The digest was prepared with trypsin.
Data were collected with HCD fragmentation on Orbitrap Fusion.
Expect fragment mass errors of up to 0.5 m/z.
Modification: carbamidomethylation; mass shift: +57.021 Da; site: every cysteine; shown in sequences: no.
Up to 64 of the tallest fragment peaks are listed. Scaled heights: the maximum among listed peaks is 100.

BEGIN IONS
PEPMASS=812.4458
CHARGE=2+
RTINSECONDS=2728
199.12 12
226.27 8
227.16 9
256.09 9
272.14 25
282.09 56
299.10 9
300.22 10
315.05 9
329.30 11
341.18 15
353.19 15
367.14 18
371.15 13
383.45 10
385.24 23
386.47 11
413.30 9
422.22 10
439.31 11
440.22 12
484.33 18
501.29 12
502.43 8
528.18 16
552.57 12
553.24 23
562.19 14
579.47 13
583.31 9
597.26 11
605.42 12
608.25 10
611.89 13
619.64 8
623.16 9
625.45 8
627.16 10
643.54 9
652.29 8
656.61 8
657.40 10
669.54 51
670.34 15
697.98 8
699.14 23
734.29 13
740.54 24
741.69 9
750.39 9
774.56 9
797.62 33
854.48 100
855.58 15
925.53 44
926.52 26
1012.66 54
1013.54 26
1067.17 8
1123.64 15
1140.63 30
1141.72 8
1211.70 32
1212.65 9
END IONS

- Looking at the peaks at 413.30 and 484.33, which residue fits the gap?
  It works out to 71.03, which fits alanine (A) (residue mass 71.04).

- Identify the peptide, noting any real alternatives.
  VSLIAQSAGGAPAAGTPR (99%)

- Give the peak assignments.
  272.14 y2, 282.09 b3-H2O, 300.22 b3, 385.24 a4, 413.30 b4, 484.33 b5, 501.29 y5, 669.54 y7, 740.54 y8, 741.69 y8 isotope, 797.62 y9, 854.48 y10, 855.58 y10 isotope, 925.53 y11, 926.52 y11 isotope, 1012.66 y12, 1013.54 y12 isotope, 1123.64 b13, 1140.63 y13, 1141.72 y13 isotope, 1211.70 y14, 1212.65 y14 isotope